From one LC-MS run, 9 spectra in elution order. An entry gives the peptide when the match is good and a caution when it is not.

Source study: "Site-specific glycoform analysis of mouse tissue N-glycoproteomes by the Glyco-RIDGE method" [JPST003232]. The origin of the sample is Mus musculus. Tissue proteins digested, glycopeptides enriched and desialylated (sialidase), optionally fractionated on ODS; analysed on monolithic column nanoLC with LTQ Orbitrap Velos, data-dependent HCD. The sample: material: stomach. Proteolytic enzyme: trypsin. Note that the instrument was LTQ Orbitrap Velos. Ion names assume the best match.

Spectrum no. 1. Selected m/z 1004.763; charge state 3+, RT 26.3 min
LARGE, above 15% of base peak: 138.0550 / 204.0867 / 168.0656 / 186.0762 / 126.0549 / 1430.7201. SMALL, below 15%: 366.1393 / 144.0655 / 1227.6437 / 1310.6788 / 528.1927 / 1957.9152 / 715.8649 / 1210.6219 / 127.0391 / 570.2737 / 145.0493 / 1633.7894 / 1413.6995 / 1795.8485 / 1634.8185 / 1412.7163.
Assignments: none made
Candidate peptides: unassigned

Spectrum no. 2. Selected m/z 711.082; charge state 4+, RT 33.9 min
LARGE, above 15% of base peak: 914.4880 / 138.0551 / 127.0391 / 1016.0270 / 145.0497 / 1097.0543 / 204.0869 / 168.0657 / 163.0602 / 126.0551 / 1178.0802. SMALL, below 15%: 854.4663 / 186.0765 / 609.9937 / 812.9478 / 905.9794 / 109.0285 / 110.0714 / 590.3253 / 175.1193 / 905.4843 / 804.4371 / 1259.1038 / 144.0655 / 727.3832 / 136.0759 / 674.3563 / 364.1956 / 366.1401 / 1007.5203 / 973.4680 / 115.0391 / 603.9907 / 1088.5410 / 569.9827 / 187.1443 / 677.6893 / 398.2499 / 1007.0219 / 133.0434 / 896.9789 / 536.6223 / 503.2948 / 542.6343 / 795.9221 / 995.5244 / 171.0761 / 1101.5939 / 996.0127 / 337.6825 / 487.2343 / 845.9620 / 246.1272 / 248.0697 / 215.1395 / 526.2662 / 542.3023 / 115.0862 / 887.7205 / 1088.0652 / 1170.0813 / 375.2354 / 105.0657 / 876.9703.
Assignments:
175.1193,y(1) +R
375.2354,y(3) +IS
503.2948,y(4) +Q
590.3253,y(5) +S
727.3832,y(6) +H
364.1956,y(6)++
398.2499,b(3) +LQR
138.0551,HexNAc fragment oxonium
144.0655,HexNAc fragment oxonium
168.0657,HexNAc-2H2O oxonium
186.0765,HexNAc-H2O oxonium
204.0869,HexNAc oxonium
366.1401,HexHexNAc oxonium
542.3023,Y0+++
609.9937,Y1+++
677.6893,Y2+++
812.9478,Y0++
914.4880,Y1++
1016.0270,Y2++
1097.0543,Y3++
1178.0802,Y4++
1259.1038,Y5++
110.0714,immonium H
542.6343,Y0+++ iso1
Candidate peptides: {"LQRVN[Glycan:HexNAc2Hex5]SSLHSQISR": "probable"}
Modifications: an N-glycan of composition HexNAc2Hex5 on N5

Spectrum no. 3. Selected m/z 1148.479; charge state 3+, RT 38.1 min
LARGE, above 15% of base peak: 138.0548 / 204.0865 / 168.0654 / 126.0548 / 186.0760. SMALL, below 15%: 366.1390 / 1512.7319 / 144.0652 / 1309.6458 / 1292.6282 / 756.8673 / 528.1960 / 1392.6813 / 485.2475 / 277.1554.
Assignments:
485.2475,y(4)
277.1554,b(2) +YL
138.0548,HexNAc fragment oxonium
144.0652,HexNAc fragment oxonium
168.0654,HexNAc-2H2O oxonium
186.0760,HexNAc-H2O oxonium
204.0865,HexNAc oxonium
366.1390,HexHexNAc oxonium
528.1960,Hex2HexNAc oxonium
756.8673,Y1++
1309.6458,Y0
1512.7319,Y1
Candidate peptides: {"YLYLASNHSNK with an N-glycan of about 2134 Da, composition not settled": "probable"}

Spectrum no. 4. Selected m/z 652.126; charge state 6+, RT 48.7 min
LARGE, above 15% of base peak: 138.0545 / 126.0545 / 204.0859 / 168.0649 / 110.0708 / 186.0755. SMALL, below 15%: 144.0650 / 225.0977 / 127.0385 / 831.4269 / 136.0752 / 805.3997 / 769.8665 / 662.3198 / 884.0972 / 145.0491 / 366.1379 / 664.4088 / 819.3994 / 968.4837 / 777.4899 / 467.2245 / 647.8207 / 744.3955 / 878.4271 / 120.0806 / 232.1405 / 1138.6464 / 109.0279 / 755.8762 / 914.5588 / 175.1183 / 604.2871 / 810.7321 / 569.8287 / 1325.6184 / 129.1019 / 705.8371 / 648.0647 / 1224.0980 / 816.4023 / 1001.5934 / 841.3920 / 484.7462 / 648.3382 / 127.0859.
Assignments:
664.4088,y(5)
777.4899,y(6) +L
914.5588,y(7) +H
1001.5934,y(8) +S
1138.6464,y(9) +H
569.8287,y(9)++
225.0977,b(2) +HS
467.2245,b(4) +IE
604.2871,b(5) +H
129.1019,y(1)-H2O
138.0545,HexNAc fragment oxonium
144.0650,HexNAc fragment oxonium
168.0649,HexNAc-2H2O oxonium
186.0755,HexNAc-H2O oxonium
204.0859,HexNAc oxonium
366.1379,HexHexNAc oxonium
816.4023,Y0+++
884.0972,Y1+++
1224.0980,Y0++
1325.6184,Y1++
110.0708,immonium H
120.0806,immonium F
Candidate peptides: {"HSIEHFNN[Glycan:HexNAc4Hex4]NTDHSHLFTLRK": "probable"}
Modifications: an N-glycan of composition HexNAc4Hex4 on N8

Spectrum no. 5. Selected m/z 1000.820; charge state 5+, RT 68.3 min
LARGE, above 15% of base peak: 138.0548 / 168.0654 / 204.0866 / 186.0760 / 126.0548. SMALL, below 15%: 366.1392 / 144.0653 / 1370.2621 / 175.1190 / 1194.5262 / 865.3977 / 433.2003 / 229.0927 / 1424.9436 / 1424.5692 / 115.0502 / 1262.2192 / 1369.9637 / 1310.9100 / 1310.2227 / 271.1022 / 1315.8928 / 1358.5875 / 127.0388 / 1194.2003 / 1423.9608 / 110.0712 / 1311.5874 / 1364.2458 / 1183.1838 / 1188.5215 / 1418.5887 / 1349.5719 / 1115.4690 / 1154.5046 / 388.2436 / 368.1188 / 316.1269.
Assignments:
175.1190,y(1) +R
388.2436,y(3) +GR
865.3977,y(7)
433.2003,y(7)++
1358.5875,y(11)
115.0502,b(2) +GG
229.0927,b(3) +N
316.1269,b(4) +S
1115.4690,b(11)
1194.5262,b(12)-H2O
138.0548,HexNAc fragment oxonium
144.0653,HexNAc fragment oxonium
168.0654,HexNAc-2H2O oxonium
186.0760,HexNAc-H2O oxonium
204.0866,HexNAc oxonium
366.1392,HexHexNAc oxonium
1194.2003,Y1+++
1315.8928,Y3+++
1423.9608,Y5+++
110.0712,immonium H
Candidate peptides: {"GGNSNGALC[Carbamidomethyl]HFPFLYNNRN[Glycan:HexNAc4Hex5]YTDC[Carbamidomethyl]TSEGRR": "probable"}
Modifications: carbamidomethylation on C9, an N-glycan of composition HexNAc4Hex5 on N19 and carbamidomethylation on C23

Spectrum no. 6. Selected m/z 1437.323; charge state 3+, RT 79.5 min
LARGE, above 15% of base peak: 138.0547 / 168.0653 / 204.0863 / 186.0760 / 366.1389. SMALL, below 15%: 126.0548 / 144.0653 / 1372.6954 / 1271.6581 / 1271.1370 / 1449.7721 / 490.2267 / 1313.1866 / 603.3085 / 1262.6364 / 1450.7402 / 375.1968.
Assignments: none made
Candidate peptides: no peptide assigned

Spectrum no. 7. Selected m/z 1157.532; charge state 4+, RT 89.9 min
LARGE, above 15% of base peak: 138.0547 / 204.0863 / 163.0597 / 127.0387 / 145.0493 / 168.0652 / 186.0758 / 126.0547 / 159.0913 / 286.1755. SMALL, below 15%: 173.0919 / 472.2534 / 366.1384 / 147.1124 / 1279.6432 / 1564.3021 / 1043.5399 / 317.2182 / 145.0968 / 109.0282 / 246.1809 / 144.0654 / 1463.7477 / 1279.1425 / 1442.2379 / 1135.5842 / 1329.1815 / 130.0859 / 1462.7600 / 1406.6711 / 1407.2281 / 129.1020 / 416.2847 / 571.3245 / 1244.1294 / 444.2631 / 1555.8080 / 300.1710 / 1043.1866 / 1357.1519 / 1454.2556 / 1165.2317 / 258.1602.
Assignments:
147.1124,y(1) +K
246.1809,y(2) +V
317.2182,y(3) +A
416.2847,y(4) +V
173.0919,b(2) +TA
286.1755,b(3) +L
472.2534,b(4) +W
571.3245,b(5) +V
129.1020,y(1)-H2O
130.0859,y(1)-NH3
145.0968,a(2)
444.2631,a(4)
138.0547,HexNAc fragment oxonium
144.0654,HexNAc fragment oxonium
168.0652,HexNAc-2H2O oxonium
186.0758,HexNAc-H2O oxonium
204.0863,HexNAc oxonium
366.1384,HexHexNAc oxonium
1462.7600,Y0++
1564.3021,Y1++
300.1710,int(LW)
159.0913,immonium W
Candidate peptides: {"TALWVATDHNTDN[Glycan:HexNAc2Hex8]TSAILREWLVAVK": "probable"}
Modifications: an N-glycan of composition HexNAc2Hex8 on N13

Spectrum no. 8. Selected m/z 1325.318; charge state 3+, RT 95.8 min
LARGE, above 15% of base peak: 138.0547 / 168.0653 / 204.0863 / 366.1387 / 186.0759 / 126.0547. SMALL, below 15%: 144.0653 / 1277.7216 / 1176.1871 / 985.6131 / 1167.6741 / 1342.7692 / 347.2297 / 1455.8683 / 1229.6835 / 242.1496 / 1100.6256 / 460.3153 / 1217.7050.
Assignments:
347.2297,y(3) +SLK
460.3153,y(4) +L
985.6131,y(8)
1100.6256,y(9) +D
1229.6835,y(10) +E
1342.7692,y(11) +L
1455.8683,y(12) +L
242.1496,b(3) +LGA
138.0547,HexNAc fragment oxonium
144.0653,HexNAc fragment oxonium
168.0653,HexNAc-2H2O oxonium
186.0759,HexNAc-H2O oxonium
204.0863,HexNAc oxonium
366.1387,HexHexNAc oxonium
1176.1871,Y0++
1277.7216,Y1++
Candidate peptides: {"LGALN[Glycan:HexNAc4Hex5]NSLLLLEDRLQQLSLK": "probable"}
Modifications: an N-glycan of composition HexNAc4Hex5 on N5

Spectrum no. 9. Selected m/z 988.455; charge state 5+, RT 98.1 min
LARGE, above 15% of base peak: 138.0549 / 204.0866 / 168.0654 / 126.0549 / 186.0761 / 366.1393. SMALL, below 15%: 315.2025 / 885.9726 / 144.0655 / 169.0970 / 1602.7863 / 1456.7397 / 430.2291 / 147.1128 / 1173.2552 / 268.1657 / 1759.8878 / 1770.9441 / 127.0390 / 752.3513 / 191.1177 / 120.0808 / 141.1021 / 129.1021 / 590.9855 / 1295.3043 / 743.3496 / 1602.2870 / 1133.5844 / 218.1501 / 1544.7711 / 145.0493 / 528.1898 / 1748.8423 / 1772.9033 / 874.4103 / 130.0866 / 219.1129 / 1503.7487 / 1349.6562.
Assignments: none made
Candidate peptides: no reliable match